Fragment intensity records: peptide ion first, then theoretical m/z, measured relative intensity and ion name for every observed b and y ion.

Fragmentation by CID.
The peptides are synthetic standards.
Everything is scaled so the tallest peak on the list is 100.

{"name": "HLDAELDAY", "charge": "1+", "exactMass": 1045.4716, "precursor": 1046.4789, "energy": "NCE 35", "moz": [366.177, 368.145, 437.214, 481.229, 566.257, 610.272, 679.341, 681.309, 794.368, 796.336, 865.405, 909.420], "I": [5, 1, 7, 1, 25, 1, 33, 3, 78, 1, 100, 1], "label": ["b3", "y3", "b4", "y4", "b5", "y5", "b6", "y6", "b7", "y7", "b8", "y8"]}

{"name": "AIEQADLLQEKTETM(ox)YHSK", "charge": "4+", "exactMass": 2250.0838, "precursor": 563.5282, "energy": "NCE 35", "moz": [178.761, 185.128, 186.106, 234.145, 261.455, 304.469, 314.171, 338.152, 341.155, 371.204, 391.679, 423.864, 442.230, 456.200, 466.550, 504.245, 506.724, 513.267, 534.267, 541.940, 570.771, 580.282, 620.333, 628.294, 635.293, 673.323, 681.302, 689.661, 699.322, 702.333, 727.356, 735.378, 741.378, 755.864, 782.350, 812.406, 854.462, 859.419, 869.919, 905.438, 911.393, 940.951, 982.520, 1009.480, 1012.440, 1111.563, 1140.535, 1269.578, 1340.706], "I": [1, 11, 1, 1, 1, 1, 2, 1, 1, 1, 1, 1, 2, 1, 5, 7, 1, 15, 2, 17, 2, 14, 1, 2, 5, 2, 1, 100, 13, 1, 3, 1, 4, 9, 2, 6, 1, 1, 4, 10, 1, 1, 1, 1, 1, 1, 1, 1, 1], "label": ["y4+++", "b2", "y3++", "y2", "y6+++", "y7+++", "b3", "y8+++", "y5++", "y3", "y6++", "y10+++", "b4", "y7++", "y11+++", "y12+++", "y8++", "b5", "y4", "y13+++", "y9++", "y14+++", "b11++", "b6", "y10++", "b17+++", "y5", "y17+++", "y11++", "b18+++", "y18+++", "b13++", "b7", "y12++", "y6", "y13++", "b8", "b15++", "y14++", "y15++", "y7", "b16++", "b9", "b17++", "y8", "b10", "y9", "y10", "b12"]}

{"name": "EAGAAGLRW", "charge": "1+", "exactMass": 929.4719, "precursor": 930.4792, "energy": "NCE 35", "moz": [329.146, 361.198, 400.183, 457.204, 474.282, 531.304, 570.288, 602.341, 673.378, 726.389, 730.399, 801.437], "I": [1, 2, 1, 3, 2, 3, 5, 4, 5, 65, 7, 100], "label": ["b4", "y2", "b5", "b6", "y3", "y4", "b7", "y5", "y6", "b8", "y7", "y8"]}